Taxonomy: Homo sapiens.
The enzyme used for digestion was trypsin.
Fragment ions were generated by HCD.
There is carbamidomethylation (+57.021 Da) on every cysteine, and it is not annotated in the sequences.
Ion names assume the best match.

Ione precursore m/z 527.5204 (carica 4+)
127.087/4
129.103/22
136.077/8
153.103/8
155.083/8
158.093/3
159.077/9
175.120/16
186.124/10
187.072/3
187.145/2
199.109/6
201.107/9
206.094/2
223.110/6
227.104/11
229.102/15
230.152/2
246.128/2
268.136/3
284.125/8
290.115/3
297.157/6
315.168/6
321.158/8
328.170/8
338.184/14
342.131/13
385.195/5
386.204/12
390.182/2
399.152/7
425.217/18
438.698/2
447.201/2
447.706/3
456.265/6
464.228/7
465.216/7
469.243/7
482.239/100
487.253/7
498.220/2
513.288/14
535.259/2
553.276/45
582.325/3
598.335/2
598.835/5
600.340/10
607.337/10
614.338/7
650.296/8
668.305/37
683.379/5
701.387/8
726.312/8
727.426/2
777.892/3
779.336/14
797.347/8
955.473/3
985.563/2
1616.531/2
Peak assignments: 127.09 is int. GP-CO | 136.08 is imm(Y) | 155.08 is int. GP | 158.09 is y1-NH3 | 159.08 is int. DA-CO | 175.12 is y1 | 186.12 is b2 | 187.07 is int. DA | 199.11 is int. PE-CO | 201.11 is int. PM-CO | 227.10 is int. PE | 229.10 is int. PM | 230.15 is int. TK | 268.14 is y5-H2O^2+ | 284.13 is int. GPE | 297.16 is b3-H2O | 315.17 is b3 | 321.16 is y2-NH3 | 328.17 is int. PMV | 338.18 is y2 | 342.13 is int. PED | 385.20 is int. PMVG | 386.20 is b4 | 399.15 is int. GPED | 425.22 is y3 | 438.70 is y8-H2O^2+ | 447.71 is y8^2+ | 456.27 is int. KPMV | 464.23 is y4-H2O | 465.22 is y4-NH3 | 469.24 is b5-H2O | 482.24 is y4 | 487.25 is b5 | 553.28 is y5 | 582.33 is b6-H2O | 598.34 is b12-H2O^2+ | 600.34 is b6 | 607.34 is b12^2+ | 650.30 is y6-H2O | 668.31 is y6 | 683.38 is b7-H2O | 701.39 is b7 | 777.89 is b15^2+ | 779.34 is y7-H2O | 797.35 is y7
Sequence: GKEATLTKPMVGPEDAGSYR
How sure: 0.99
Chemical formula: C90H147N25O31S
Cleavages seen: 14 of 19
Source protein: Izumo sperm-egg fusion protein 1 (IZUMO1, Q8IYV9)
Location: 213-232
Protein's organism: Homo sapiens
Neutral mass: 2106.052 Da
Order not fixed by the main ion series: G1-K2, K8-G12